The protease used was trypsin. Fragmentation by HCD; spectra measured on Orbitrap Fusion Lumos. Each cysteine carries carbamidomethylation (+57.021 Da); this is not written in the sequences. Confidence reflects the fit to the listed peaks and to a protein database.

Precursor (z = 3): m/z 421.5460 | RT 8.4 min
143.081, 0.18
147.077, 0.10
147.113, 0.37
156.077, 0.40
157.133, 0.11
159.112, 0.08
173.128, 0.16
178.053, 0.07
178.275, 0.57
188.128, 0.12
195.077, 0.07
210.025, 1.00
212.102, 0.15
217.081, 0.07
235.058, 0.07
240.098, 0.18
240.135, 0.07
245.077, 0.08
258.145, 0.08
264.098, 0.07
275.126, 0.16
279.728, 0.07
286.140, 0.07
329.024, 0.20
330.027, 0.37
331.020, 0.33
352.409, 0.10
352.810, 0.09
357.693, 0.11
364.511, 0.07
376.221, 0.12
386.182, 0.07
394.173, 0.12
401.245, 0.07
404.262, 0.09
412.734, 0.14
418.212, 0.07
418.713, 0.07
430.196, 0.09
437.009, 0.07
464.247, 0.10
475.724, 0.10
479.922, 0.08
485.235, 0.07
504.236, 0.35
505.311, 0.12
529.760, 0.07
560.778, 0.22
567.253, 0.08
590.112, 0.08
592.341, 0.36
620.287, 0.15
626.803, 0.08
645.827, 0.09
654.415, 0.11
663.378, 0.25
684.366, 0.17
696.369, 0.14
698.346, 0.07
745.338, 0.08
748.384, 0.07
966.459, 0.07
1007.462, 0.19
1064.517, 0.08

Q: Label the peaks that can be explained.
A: 147.113 y1, 376.221 y3, 620.287 y5, 748.384 y6, 418.212 y7++, 475.724 y8++, 1007.462 y9, 504.236 y9++, 560.778 y10++, 143.081 b2, 258.145 y2-NH3, 418.713 y7++ isotope

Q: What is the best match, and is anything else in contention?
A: AALGDSKEDTQK
P(correct): 99%
Close rivals: nothing close
Likely also present: EQEDVASTTRK (3+), giving 404.262 y3, 505.311 y4, 592.341 y5, 663.378 y6